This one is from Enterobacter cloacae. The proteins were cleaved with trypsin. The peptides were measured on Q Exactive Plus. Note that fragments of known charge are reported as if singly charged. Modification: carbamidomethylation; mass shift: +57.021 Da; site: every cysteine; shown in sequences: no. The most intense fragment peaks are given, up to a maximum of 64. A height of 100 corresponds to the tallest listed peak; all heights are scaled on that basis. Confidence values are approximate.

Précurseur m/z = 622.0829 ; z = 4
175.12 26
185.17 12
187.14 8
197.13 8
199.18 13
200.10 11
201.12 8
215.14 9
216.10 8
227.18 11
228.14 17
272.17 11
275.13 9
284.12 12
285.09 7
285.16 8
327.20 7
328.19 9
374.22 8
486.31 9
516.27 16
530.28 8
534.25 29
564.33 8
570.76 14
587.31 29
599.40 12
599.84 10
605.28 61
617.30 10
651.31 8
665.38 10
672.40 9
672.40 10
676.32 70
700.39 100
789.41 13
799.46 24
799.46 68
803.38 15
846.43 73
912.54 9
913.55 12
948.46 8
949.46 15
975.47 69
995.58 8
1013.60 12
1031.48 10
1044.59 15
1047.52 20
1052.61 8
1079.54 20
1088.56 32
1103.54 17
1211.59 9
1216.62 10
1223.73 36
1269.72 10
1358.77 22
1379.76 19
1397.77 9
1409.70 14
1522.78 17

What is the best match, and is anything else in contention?
#1 HHLAAGIVLTGGAAQIEGLAACAQR (confidence 99%)

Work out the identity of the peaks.
175.12	y1+
374.22	y3+
534.25	y4+
605.28	y5+
676.32	y6+
789.41	y7+
846.43	y8+
975.47	y9+
1088.56	y10+
1216.62	y11+
275.13	b2+
530.28	b5+
587.31	b6+
700.39	b7+
799.46	b8+
912.54	b9+
1013.60	b10+
564.33	b12++
599.84	b13++
1269.72	b14+
1397.77	b15+
285.16	b6-H2O++
995.58	b10-H2O+
1052.61	b11-H2O+
1379.76	b15-H2O+
672.40	a7+
187.14	int(LT-CO)
197.13	int(LT-H2O)
200.10	int(AQ)
215.14	int(LT)
216.10	int(TGG)

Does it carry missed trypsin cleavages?
None present.

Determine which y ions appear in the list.
y1, y3, y4, y5, y6, y7, y8, y9, y10 and y11.

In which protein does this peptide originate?
Cell division protein FtsA (ftsA, A0AB37VMU3), residues 326 to 350.